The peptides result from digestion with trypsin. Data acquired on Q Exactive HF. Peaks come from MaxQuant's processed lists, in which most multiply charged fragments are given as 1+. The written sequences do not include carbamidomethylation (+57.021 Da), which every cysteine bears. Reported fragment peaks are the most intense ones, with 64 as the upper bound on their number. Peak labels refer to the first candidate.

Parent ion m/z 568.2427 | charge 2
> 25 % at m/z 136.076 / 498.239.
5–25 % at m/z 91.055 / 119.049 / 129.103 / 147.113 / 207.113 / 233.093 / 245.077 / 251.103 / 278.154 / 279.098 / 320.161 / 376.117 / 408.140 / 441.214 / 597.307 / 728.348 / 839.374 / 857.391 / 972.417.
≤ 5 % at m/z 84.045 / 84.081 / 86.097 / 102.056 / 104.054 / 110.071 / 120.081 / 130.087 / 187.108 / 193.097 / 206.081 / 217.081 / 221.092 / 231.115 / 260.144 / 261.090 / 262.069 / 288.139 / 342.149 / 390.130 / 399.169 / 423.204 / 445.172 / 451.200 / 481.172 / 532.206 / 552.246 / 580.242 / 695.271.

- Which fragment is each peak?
    147.113 y1
  278.154 y2
  441.214 y3
  498.239 y4
  597.307 y5
  728.348 y6
  857.391 y7
  972.417 y8
  279.098 b2
  408.140 b3
  695.271 b6
  129.103 y1-H2O
  130.087 y1-NH3
  260.144 y2-H2O
  423.204 y3-H2O
  839.374 y7-H2O
  261.090 b2-H2O
  390.130 b3-H2O
  251.103 a2
  193.097 internal-GY-CO
  217.081 internal-DE-CO
  221.092 internal-GY
  231.115 internal-MV
  245.077 internal-DE
  288.139 internal-MVG
  320.161 internal-VGY
  376.117 internal-DEM
  451.200 internal-MVGY
  84.045 imm. E-H2O
  84.081 imm. K-NH3
  102.056 imm. E
  104.054 imm. M
  136.076 imm. Y

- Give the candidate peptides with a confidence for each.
    YDEMVGYMK, probability 99%

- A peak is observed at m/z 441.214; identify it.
  The ion y3 gives the peak at m/z 441.214; it corresponds to the last 3 residues (YMK), charge 1+.

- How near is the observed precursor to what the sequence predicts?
  Calculation gives m/z 568.2436, hence an error of -1.5 ppm.

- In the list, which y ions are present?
  y1, y2, y3, y4, y5, y6, y7 and y8.